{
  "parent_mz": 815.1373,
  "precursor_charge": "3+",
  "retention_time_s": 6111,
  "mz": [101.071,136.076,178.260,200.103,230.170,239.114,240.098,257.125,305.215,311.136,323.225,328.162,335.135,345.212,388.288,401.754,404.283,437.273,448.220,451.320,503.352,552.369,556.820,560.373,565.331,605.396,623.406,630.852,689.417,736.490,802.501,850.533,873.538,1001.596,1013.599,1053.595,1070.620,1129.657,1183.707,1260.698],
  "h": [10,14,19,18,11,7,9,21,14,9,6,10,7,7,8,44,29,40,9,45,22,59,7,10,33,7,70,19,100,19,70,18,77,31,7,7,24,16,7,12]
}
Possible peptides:
* [TMTpro]-VVGELAQQMIGYNLATK[TMTpro] | 0.99
Modifications: a TMTpro tag on the N-terminus and a TMTpro tag on K17
Calculated monoisotopic mass: 2442.3802 Da
Mass error: +4.1 ppm
Matched intensity: 77%
Backbone bonds with an ion: 16 of 16
Taxon: Mus musculus
Precursor neutral mass: 2442.390 Da
Matched peaks:
| m/z | ion |
|---|---|
| 689.42 | b4+ |
| 873.54 | b6+ |
| 623.41 | y3+ |
| 802.50 | b5+ |
| 552.37 | y2+ |
| 451.32 | y1+ |
| 1001.60 | b7+ |
| 404.28 | b1+ |
| 1070.62 | y7+ |
| 503.35 | b2+ |
| 257.13 | int(QQ) |
| 736.49 | y4+ |
| 850.53 | y5+ |
| 200.10 | int(AQ) |
| 1129.66 | b8+ |
| 136.08 | imm. Y |
| 305.22 | tag ion |
| 1260.70 | b9+ |
| 101.07 | imm. Q |
| 328.16 | int(AQQ) |
| 560.37 | b3+ |
| 448.22 | int(IGYN) |
| 605.40 | y3-H2O+ |
| 335.14 | int(GYN) |
| 1053.60 | y7-NH3+ |
| 1183.71 | y8+ |
| 1013.60 | y6+ |

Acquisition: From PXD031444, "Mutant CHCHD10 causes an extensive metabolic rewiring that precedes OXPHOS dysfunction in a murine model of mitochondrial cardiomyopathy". Organism(s): Mus musculus. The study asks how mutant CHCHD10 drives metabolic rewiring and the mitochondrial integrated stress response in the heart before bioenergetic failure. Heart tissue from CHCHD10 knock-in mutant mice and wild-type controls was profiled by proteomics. Conditions of this sample: material: heart. Protease: trypsin. Acquisition details: instrument Orbitrap Fusion Lumos, fragmentation HCD.